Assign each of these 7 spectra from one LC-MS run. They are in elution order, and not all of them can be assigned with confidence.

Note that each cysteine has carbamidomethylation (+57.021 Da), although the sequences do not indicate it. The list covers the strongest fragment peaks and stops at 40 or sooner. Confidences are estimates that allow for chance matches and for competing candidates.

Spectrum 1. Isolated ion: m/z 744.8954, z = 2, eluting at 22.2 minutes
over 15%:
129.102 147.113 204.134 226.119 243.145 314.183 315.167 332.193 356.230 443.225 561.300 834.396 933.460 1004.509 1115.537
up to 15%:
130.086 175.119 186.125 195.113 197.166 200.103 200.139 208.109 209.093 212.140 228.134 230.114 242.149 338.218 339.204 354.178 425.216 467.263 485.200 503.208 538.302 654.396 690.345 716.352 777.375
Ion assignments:
129.102 → y1-H2O
130.086 → y1-NH3
147.113 → y1
186.125 → y2-H2O
200.103 → int(QA)
200.139 → int(NI-CO)
204.134 → y2
226.119 → b2-NH3
228.134 → int(NI)
230.114 → int(TQ)
242.149 → int(IQ)
243.145 → b2
314.183 → y3-H2O
315.167 → y3-NH3
332.193 → y3
338.218 → b3-H2O
339.204 → b3-NH3
356.230 → b3
443.225 → y4-NH3
467.263 → b4-NH3
538.302 → b5-NH3
561.300 → y5
654.396 → b6
690.345 → y6
777.375 → y7
834.396 → y8
933.460 → y9
1004.509 → y10
1115.537 → y11-NH3
Suggested sequence: KNIQAVGSETQQGK as its M+1 isotope 99%
Cleavages seen: 11 of 13 | Organism: Treponema denticola

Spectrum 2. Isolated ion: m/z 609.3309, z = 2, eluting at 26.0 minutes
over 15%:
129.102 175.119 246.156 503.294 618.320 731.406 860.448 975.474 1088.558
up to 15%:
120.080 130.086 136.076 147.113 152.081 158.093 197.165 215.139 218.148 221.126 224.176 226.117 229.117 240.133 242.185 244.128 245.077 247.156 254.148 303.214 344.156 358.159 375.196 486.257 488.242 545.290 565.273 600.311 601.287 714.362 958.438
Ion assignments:
158.093 → y1-NH3
175.119 → y1
224.176 → b2-H2O
229.117 → int(LD)
242.185 → b2
244.128 → int(DK)
245.077 → int(DE)
246.156 → y2
358.159 → int(LDE)
375.196 → y3
486.257 → b4
488.242 → y8^2+
503.294 → y4
600.311 → precursor-NH3^2+
618.320 → y5
714.362 → b6
731.406 → y6
860.448 → y7
975.474 → y8
1088.558 → y9
Suggested sequence: KLDEIDKEAR as its M+1 isotope 99%
Cleavages seen: 9 of 9 | Organism: Treponema denticola

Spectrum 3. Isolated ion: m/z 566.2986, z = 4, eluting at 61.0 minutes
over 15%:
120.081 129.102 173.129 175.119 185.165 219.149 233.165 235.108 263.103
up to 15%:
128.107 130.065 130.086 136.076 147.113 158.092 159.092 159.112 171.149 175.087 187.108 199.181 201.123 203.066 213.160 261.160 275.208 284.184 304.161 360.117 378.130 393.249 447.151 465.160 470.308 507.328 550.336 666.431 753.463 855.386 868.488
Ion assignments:
120.081 → F immonium
129.102 → y1-H2O
130.086 → y1-NH3
136.076 → Y immonium
147.113 → y1
159.092 → W immonium
233.165 → a2
261.160 → b2
275.208 → y2
Suggested sequence: FLLVVNAGNHDKDYDWVKK as its M+1 isotope 50%

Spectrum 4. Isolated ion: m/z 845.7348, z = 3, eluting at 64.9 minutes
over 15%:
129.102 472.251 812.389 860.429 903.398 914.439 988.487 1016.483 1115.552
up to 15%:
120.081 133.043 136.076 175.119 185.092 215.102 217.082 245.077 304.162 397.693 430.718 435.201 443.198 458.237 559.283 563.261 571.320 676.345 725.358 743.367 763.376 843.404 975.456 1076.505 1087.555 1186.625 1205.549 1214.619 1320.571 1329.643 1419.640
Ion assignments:
133.043 → C(cam) immonium
175.119 → y1
185.092 → int(SP)
215.102 → int(VD)
217.082 → int(TD)
245.077 → int(DE)
304.162 → y2
430.718 → y7^2+
435.201 → y3
443.198 → b8-H2O^2+
472.251 → b4
559.283 → b5
563.261 → y4
676.345 → y5
725.358 → b7-H2O
743.367 → b7
763.376 → y6
843.404 → y7-NH3
860.429 → y7
903.398 → b8
975.456 → y8
988.487 → a9
1016.483 → b9
1076.505 → y9
1087.555 → a10
1115.552 → b10
1186.625 → a11
1205.549 → y10
1214.619 → b11
1320.571 → y11
1329.643 → b12
1419.640 → y12
Suggested sequence: RLSDSPSCIVVDETDPSLQMER as its M+1 isotope 99%
Cleavages seen: 17 of 21 | Organism: Treponema denticola

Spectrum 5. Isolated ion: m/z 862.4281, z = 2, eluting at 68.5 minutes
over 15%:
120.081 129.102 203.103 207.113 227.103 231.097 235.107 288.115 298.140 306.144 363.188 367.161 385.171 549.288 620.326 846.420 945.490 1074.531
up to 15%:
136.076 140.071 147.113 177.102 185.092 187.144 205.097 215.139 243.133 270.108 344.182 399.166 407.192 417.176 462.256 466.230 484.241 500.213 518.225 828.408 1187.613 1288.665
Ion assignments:
120.081 → F immonium
129.102 → y1-H2O
147.113 → y1
177.102 → int(GF-CO)
187.144 → int(TI-CO)
203.103 → a2
205.097 → int(GF)
215.139 → int(TI)
227.103 → int(PE)
231.097 → b2
243.133 → int(IE)
270.108 → b3-H2O
288.115 → b3
298.140 → int(PEA)
306.144 → int(GFT)
344.182 → int(TIE)
363.188 → y3
385.171 → int(PEAS)
417.176 → b4-H2O
462.256 → y4
484.241 → int(PEASV)
518.225 → b5-H2O
549.288 → y5
620.326 → y6
828.408 → y8-H2O
846.420 → y8
945.490 → y9
1074.531 → y10
1187.613 → y11
1288.665 → y12
Suggested sequence: TEGFTIEVPEASVSEK as its M+1 isotope 99%
Cleavages seen: 12 of 15 | Organism: Treponema denticola

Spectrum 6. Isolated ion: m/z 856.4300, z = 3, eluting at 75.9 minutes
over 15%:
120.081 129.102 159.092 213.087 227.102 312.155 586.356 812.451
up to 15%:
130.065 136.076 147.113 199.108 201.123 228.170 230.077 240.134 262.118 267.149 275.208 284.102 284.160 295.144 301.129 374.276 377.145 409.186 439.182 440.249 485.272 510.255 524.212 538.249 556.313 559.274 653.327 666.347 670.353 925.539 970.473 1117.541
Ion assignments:
120.081 → b2-H2O^2+
129.102 → y1-H2O
147.113 → y1
159.092 → W immonium
199.108 → int(PE-CO)
213.087 → int(PD)
227.102 → int(PE)
228.170 → int(VK)
230.077 → int(ND)
240.134 → b2-NH3
262.118 → int(NF)
267.149 → int(FF-CO)
275.208 → y2
295.144 → int(FF)
301.129 → int(NW)
312.155 → int(PDV)
374.276 → y3
377.145 → int(FND)
409.186 → int(NFF)
439.182 → int(PEPD)
440.249 → int(PDVK)
485.272 → b4
524.212 → int(FFND)
538.249 → int(PEPDV)
556.313 → b5
559.274 → b9^2+
586.356 → y5
653.327 → b6-NH3
666.347 → int(PEPDVK)
670.353 → b6
812.451 → y7
925.539 → y8
970.473 → b8
1117.541 → b9
Suggested sequence: KQEVANWNFFFNDIPEPDVKK as its M+2 isotope 85%; or KQEVANWNFFFN[Deamidated]DIPEPDVKK as its M+1 isotope 15%
A deamidated peptide is hard to tell from a heavier isotope of the unmodified one.
Cleavages seen: 11 of 20 | Organism: Treponema denticola

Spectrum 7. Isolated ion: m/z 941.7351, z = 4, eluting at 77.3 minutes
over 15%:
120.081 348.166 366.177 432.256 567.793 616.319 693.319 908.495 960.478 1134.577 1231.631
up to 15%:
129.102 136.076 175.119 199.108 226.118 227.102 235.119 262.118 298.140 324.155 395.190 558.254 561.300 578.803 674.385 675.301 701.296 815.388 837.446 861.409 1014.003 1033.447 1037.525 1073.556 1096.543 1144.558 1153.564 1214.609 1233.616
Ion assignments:
120.081 → F immonium
136.076 → Y immonium
175.119 → y1
199.108 → int(PT)
227.102 → int(EP)
235.119 → int(HP)
262.118 → int(FN)
298.140 → int(EPA)
324.155 → int(PPE)
348.166 → b3-H2O
366.177 → b3
395.190 → int(PPEA)
432.256 → y4
558.254 → int(PPEAY)
561.300 → y5
567.793 → y10^2+
578.803 → b11-H2O^2+
616.319 → y11^2+
674.385 → y6
693.319 → b6
837.446 → y7
861.409 → b8
960.478 → b9
1014.003 → b20-H2O^2+
1037.525 → y9
1073.556 → b10
1096.543 → b21^2+
1134.577 → y10
1144.558 → b22-H2O^2+
1153.564 → b22^2+
1214.609 → y11-NH3
1231.631 → y11
Suggested sequence: EVHPTEPAVITVGQFHSGSAFNIIPPEAYLEGTVR as its M+1 isotope 90%
Cleavages seen: 15 of 34 | Organism: Treponema denticola

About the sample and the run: The sample originates from Treponema denticola ATCC 35405. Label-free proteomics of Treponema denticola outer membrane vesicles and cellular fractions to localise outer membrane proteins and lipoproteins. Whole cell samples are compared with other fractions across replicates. Sample conditions: strain: ATCC 35405. Cleavage enzyme: trypsin. Which instrument? Q Exactive.